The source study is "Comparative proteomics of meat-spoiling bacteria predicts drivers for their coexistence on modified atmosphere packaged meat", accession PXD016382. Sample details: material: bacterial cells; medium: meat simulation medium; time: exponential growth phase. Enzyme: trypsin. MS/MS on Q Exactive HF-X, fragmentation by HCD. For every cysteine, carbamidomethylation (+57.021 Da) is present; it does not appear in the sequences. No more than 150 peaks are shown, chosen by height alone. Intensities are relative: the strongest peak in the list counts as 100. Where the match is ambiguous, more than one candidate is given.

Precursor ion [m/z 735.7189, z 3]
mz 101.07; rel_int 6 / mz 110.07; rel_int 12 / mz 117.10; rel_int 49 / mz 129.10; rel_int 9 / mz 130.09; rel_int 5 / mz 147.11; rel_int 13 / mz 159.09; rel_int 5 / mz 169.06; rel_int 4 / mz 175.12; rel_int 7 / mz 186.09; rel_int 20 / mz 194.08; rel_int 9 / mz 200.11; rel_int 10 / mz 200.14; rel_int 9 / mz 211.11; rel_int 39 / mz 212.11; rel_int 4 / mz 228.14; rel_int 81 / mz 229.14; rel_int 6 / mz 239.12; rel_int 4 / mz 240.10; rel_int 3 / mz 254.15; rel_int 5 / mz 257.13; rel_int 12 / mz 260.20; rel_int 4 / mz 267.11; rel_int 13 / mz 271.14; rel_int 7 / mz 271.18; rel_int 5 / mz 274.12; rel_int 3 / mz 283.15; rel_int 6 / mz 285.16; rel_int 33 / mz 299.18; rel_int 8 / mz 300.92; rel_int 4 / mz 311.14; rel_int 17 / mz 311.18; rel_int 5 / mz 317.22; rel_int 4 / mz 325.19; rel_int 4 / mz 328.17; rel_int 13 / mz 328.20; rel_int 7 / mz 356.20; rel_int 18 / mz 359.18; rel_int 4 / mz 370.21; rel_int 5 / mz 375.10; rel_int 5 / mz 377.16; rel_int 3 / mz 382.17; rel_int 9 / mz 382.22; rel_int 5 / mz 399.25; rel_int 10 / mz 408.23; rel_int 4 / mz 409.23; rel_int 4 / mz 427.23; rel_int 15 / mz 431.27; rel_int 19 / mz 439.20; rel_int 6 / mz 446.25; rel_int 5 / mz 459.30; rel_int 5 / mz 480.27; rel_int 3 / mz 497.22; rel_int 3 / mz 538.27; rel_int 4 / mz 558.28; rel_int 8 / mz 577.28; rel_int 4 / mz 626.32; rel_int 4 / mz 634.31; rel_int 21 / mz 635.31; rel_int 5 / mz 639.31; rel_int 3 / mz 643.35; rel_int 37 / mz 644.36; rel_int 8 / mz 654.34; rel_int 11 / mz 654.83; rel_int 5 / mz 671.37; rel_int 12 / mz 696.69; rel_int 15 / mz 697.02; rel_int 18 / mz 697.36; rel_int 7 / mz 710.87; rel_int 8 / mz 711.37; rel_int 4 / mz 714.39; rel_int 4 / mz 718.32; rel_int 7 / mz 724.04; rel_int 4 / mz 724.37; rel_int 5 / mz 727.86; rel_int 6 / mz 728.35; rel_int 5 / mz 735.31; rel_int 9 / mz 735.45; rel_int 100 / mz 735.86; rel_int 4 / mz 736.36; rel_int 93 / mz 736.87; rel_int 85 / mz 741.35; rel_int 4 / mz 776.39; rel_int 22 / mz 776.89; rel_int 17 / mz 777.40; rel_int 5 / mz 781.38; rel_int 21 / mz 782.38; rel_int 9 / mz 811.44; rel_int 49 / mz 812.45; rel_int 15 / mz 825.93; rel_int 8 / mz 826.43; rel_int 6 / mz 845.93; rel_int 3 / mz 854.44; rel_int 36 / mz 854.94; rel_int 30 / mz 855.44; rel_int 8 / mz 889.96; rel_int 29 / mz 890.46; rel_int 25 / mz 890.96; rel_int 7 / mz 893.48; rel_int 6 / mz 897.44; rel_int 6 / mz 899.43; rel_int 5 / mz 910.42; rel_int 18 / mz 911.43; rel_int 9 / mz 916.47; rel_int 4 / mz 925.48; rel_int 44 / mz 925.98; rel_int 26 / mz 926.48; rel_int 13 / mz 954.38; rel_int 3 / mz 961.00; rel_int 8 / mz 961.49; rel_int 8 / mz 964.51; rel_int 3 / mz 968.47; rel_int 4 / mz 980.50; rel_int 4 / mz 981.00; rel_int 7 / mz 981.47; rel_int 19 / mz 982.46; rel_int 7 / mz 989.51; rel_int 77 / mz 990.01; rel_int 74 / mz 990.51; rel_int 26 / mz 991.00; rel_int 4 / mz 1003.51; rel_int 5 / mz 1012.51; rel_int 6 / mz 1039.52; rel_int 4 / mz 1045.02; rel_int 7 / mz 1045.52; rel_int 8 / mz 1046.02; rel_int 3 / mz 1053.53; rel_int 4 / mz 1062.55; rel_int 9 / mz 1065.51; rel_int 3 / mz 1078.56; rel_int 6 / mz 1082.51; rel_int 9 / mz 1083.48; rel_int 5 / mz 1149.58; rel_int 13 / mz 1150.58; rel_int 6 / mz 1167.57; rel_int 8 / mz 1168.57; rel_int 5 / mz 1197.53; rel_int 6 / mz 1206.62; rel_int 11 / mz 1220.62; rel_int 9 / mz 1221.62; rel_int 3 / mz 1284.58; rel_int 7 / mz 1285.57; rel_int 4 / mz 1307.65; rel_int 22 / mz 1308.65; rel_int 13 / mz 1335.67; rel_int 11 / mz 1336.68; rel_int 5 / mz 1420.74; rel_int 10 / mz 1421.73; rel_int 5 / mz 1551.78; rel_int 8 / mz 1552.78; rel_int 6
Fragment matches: 147.11 -> y1+; 260.20 -> y2+; 317.22 -> y3+; 431.27 -> y4+; 643.35 -> y6+; 714.39 -> y7+; 811.44 -> y8+; 925.48 -> y9+; 1062.55 -> y10+; 1149.58 -> y11+; 1220.62 -> y12+; 1307.65 -> y13+; 1420.74 -> y14+; 710.87 -> y14++; 1551.78 -> y15+; 776.39 -> y15++; 825.93 -> y16++; 854.44 -> y17++; 889.96 -> y18++; 961.00 -> y20++; 989.51 -> y21++; 1053.53 -> y22++; 228.14 -> b2+; 285.16 -> b3+; 356.20 -> b4+; 427.23 -> b5+; 129.10 -> y1-H2O+; 130.09 -> y1-NH3+; 626.32 -> y6-NH3+; 845.93 -> y17-NH3++; 916.47 -> y19-H2O++; 980.50 -> y21-H2O++; 981.00 -> y21-NH3++; 1045.02 -> y22-NH3++; 211.11 -> b2-NH3+; 409.23 -> b5-H2O+; 480.27 -> b6-H2O+; 538.27 -> b7-NH3+; 200.14 -> a2+; 328.20 -> a4+; 186.09 -> int QG; 200.11 -> int GAA; 257.13 -> int QGA; 271.14 -> int GAAA; 283.15 -> int NPA; 299.18 -> int AAGV; 328.17 -> int QGAA; 359.18 -> int AGVM; 101.07 -> imm(Q); 110.07 -> imm(H); 229.14 -> b2+ iso1; 644.36 -> y6+ iso1; 711.37 -> y14++ iso1; 776.89 -> y15++ iso1; 777.40 -> y15++ iso2; 812.45 -> y8+ iso1; 826.43 -> y16++ iso1; 854.94 -> y17++ iso1; 855.44 -> y17++ iso2; 890.46 -> y18++ iso1; 890.96 -> y18++ iso2; 926.48 -> y9+ iso1; 961.49 -> y20++ iso1; 990.01 -> y21++ iso1; 990.51 -> y21++ iso2; 991.00 -> y21++ iso3; 1045.52 -> y22-NH3++ iso1; 1046.02 -> y22-NH3++ iso2; 1150.58 -> y11+ iso1; 1221.62 -> y12+ iso1; 1308.65 -> y13+ iso1; 1552.78 -> y15+ iso1
Hits:
1. VQGAAAGVMISASHNPAPDNGIK (99%)
PTMs: none | Mass error: +15.4 ppm | Share of listed intensity explained: 56% | Cleavages seen: 21 of 22 | From protein: Phosphoglucosamine mutase (glmM, A0AAW9JVI3) | Protein positions: 91-113 | Protein's organism: Carnobacterium maltaromaticum | Order taken from the database: P18-D19